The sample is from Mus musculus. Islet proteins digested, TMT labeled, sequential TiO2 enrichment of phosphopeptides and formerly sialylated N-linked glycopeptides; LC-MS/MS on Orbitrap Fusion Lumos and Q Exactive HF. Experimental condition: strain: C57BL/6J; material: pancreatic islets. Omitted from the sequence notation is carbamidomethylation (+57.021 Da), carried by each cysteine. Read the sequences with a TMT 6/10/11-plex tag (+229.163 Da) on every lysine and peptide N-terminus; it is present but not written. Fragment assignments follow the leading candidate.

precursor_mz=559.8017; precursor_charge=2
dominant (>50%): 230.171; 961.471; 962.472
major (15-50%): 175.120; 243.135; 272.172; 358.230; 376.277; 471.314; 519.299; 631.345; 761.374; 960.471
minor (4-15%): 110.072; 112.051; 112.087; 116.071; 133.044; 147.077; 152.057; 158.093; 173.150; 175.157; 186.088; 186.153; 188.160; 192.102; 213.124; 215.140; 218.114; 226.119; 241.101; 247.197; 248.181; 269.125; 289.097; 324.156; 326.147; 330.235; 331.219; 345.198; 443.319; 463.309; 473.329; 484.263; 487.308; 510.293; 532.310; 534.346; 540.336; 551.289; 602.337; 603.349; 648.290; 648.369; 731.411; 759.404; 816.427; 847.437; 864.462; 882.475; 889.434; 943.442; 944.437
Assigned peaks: 175.120 [y1], 648.290 [y5], 761.374 [y6], 358.230 [b1], 471.314 [b2], 631.345 [b3], 759.404 [b4], 816.427 [b5], 158.093 [y1-NH3], 330.235 [a1], 443.319 [a2], 603.349 [a3], 731.411 [a4], 551.289 [p-NH3^2], 112.087 [R-NH3 immonium], 133.044 [C(cam) immonium], 230.171 [cleaved tag]
Putative peptide: QICQGQR (0.99)
Modified residues: only the fixed ones
Monoisotopic mass: 1117.5865 Da
Precursor error: +2.1 ppm
Protein match: All-trans retinoic acid-induced differentiation factor (Atraid, Q6PGD0)
Residues: 141-147
Organism: Mus musculus
Observed mass: 1117.589 Da
Residues whose order the peaks leave open: none